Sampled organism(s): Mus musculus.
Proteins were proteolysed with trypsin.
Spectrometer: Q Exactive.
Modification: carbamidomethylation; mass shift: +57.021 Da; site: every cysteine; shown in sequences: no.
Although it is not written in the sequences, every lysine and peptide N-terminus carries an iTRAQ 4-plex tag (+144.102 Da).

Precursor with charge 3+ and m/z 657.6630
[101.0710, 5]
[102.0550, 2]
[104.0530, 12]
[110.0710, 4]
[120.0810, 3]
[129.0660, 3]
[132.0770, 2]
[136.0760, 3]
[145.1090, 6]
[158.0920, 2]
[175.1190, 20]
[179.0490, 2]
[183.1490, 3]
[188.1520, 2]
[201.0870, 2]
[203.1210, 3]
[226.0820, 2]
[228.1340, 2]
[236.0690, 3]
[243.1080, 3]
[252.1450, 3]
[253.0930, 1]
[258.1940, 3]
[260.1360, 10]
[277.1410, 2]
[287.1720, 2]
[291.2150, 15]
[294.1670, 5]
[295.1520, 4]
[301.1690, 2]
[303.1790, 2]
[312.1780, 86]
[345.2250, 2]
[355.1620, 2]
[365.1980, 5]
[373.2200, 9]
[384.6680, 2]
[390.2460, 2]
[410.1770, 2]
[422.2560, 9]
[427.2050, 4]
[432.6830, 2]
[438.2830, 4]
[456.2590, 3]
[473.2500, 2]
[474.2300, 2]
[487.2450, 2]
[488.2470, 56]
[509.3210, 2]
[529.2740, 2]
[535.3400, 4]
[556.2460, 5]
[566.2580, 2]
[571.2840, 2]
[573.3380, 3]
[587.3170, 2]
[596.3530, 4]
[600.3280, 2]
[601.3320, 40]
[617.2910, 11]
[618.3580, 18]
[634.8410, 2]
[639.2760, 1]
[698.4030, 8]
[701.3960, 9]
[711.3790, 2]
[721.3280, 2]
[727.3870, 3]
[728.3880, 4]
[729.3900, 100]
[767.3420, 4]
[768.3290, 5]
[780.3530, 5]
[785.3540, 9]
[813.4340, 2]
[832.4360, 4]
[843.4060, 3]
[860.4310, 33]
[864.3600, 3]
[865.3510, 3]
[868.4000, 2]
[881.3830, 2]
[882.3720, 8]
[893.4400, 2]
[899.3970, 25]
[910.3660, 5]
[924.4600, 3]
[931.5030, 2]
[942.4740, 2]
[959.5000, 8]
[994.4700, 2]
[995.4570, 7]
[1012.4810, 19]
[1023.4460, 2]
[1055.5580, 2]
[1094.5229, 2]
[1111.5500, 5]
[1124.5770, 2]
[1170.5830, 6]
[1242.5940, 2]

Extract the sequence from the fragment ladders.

With m/z 657.6630 and charge 3+, the precursor has a neutral mass of 1969.967 Da.

y ladder as read from the C-terminus, with water plus a proton (19.018) as the base:
y1 175.1190: +156.1012 = R
y2 312.1780: +137.0590 = H
y3 427.2050: +115.0270 = D
y4 556.2460: +129.0410 = E
y6 785.3540: +229.1080 = possibly Q + T (order not shown)
y7 899.3970: +114.0430 = N
y8 1012.4810: +113.0840 = L/I
y9 1111.5500: +99.0690 = V
y10 1242.5940: +131.0440 = M
Beyond the last y ion, up to the whole peptide (MH+): 728.38 = a gap, left open

The b ladder begins at 1.007 (a proton) and is read from the N-terminus:
b1 258.1940: +257.1867 = L/I with the terminal +144.10
b2 373.2200: +115.0260 = D
b3 488.2470: +115.0270 = D
b4 601.3320: +113.0850 = L/I
b5 729.3900: +128.0580 = Q
b6 860.4310: +131.0410 = M
b7 959.5000: +99.0690 = V

Together the steps give LDDLQMVLN[229.1080]EDHR, with each open stretch written as its mass. L stands for leucine or isoleucine, which have the same mass.

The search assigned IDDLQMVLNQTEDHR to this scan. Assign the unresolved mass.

229.1080 = QT (calculated 229.106)
Peptide mass: 1969.965 Da (calculated).

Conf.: very strong, 99%
Fragment assignments:
- y1, 175.1190
- y2, 312.1780
- y3, 427.2050
- y4, 556.2460
- y6, 785.3540
- y7, 899.3970
- y8, 1012.4810
- y9, 1111.5500
- y10, 1242.5940
- b1, 258.1940
- b2, 373.2200
- b3, 488.2470
- b4, 601.3320
- b5, 729.3900
- b6, 860.4310
- b7, 959.5000
- y1-NH3, 158.0920
- y2-H2O, 294.1670
- y2-NH3, 295.1520
- y3-NH3, 410.1770
- y6-H2O, 767.3420
- y6-NH3, 768.3290
- y6-NH3++, 384.6680
- y7-H2O, 881.3830
- y7-NH3, 882.3720
- y8-H2O, 994.4700
- y8-NH3, 995.4570
- y9-NH3, 1094.5229
- b5-H2O, 711.3790
- b6-NH3, 843.4060
- b7-NH3, 942.4740
- b8-NH3, 1055.5580
- a2, 345.2250
- a4, 573.3380
- a5, 701.3960
- a6, 832.4360
- a7, 931.5030
- int. LN, 228.1340
- int. NQ, 243.1080
- int. DH, 253.0930
- immonium Q, 101.0710
- immonium E, 102.0550
- immonium M, 104.0530
- immonium H, 110.0710
- cleaved tag, 145.1090